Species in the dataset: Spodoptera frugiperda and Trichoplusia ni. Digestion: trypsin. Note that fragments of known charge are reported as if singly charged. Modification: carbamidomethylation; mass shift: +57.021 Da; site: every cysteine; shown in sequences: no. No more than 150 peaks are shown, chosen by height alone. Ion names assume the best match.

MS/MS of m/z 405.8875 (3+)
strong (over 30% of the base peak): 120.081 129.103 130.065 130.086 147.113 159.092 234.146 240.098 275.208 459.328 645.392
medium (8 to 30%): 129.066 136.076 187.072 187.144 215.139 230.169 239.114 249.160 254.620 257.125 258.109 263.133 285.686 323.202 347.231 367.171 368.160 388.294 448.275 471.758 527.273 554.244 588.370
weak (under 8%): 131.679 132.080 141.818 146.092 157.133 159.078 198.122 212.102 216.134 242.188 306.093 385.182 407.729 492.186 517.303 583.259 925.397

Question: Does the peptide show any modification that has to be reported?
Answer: The answer is no.

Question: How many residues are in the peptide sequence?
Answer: 10 residues.

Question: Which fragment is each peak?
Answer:
- 147.113: y1
- 275.208: y2
- 388.294: y3
- 459.328: y4
- 230.169: y4^2
- 588.370: y5
- 645.392: y6
- 323.202: y6^2
- 257.125: b2
- 385.182: b3
- 129.103: y1-H2O
- 130.086: y1-NH3
- 285.686: y5-H2O^2
- 407.729: y7-NH3^2
- 471.758: y8-NH3^2
- 239.114: b2-H2O
- 240.098: b2-NH3
- 367.171: b3-H2O
- 368.160: b3-NH3
- 554.244: b4-NH3
- 159.078: internal GE-CO
- 187.072: internal GE
- 242.188: internal LK
- 258.109: internal GEA
- 159.092: immonium W

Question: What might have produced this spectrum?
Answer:
1. QQQWGEALKK, probability 99%

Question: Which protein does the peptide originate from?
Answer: N-alpha-acetyltransferase 15, NatA auxiliary subunit-like isoform X1 (LOC113500141, A0A7E5W8V7, Trichoplusia ni), residues 498 to 507.

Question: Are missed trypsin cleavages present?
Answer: Missed after K9; count 1.